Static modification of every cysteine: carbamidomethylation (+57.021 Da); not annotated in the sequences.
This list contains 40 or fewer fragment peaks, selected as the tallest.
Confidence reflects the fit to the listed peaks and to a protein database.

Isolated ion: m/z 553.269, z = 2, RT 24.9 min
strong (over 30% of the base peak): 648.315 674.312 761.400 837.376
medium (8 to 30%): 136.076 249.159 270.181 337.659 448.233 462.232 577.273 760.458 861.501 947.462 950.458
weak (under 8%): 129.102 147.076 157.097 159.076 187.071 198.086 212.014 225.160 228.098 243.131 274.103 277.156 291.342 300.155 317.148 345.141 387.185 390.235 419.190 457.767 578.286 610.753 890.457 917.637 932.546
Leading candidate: ASGELAEICR
Confidence: 99%
Chemical formula: C44H76N14O17S | Theoretical neutral mass: 1104.5234 Da | Bonds covered: 5 of 9 | Protein: Corrinoid adenosyltransferase (yvqK, A0A0D8FY76) | Position in protein: 48-57 | Residues whose order the peaks leave open: A1-S2, G3-E4, I8-R10
Peak identities: y5 at 648.32, y6 at 761.40, y4 at 577.27, y8 at 947.46, y3 at 448.23, b2 at 159.08, b3-H2O at 198.09, b4 at 345.14, internal SGE at 274.10, a4 at 317.15, internal GEL at 300.16, internal SGEL at 387.19

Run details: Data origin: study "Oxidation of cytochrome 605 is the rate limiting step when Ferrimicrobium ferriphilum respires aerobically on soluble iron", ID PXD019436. The specimen is from Ferrimicrobium acidiphilum DSM 19497. Recorded for this sample: strain: DSM 19497; material: cells. enzyme=trypsin. The spectra come from Orbitrap Fusion, and fragmentation was by HCD.